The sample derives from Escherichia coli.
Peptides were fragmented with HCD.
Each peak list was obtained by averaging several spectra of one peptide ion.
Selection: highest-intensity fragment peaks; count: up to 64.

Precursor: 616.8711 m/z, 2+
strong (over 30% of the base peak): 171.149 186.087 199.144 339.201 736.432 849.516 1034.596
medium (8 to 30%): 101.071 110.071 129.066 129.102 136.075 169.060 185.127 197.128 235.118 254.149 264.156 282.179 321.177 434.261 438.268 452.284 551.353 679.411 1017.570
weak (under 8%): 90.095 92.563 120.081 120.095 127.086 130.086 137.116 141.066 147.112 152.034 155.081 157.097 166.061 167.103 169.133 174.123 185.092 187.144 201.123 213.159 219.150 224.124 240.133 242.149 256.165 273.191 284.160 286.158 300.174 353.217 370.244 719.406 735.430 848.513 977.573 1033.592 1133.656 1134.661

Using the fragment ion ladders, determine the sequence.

The neutral mass calculated from the precursor m/z 616.8711 and charge 2+ is 1231.728 Da.

y ladder, starting at 19.018 for water plus a proton, read from the C-terminus:
y1 185.127: +166.109 = R(+10.01)
y2 282.179: +97.052 = P
y3 339.201: +57.022 = G
y4 452.284: +113.083 = L/I
y5 551.353: +99.069 = V
y6 679.411: +128.058 = Q
y7 736.432: +57.021 = G
y8 849.516: +113.084 = L/I
y9 977.573: +128.057 = Q
y10 1034.596: +57.023 = G
y11 1133.656: +99.060 = V
Going from the last y ion to the whole peptide (MH+): 99.08 = V

Start at 1.007 (a proton) and follow the b series from the N-terminus:
b2 199.144: +198.137 = a gap consistent with V + V
b3 256.165: +57.021 = G

Spectrum assigned to VVGQLGQVLGPR(+10) (calc. 1231.728 Da). The mass differences alone cannot distinguish L from I.

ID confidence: high
Labelled peaks: imm(Q) 101.07, internal GP-CO 127.09, internal VG-CO 129.10, internal GP 155.08, internal VG 157.10, a2 171.15, y1 185.13, internal GQ 186.09, b2 199.14, internal VL 213.16, internal QL 242.15, b3 256.17, y2 282.18, y3 339.20, y4 452.28, y5 551.35, y6 679.41, y7-NH3 719.41, y7 736.43, y8 849.52, y9 977.57, y10-NH3 1017.57, y10 1034.60, y11 1133.66, y11 iso1 1134.66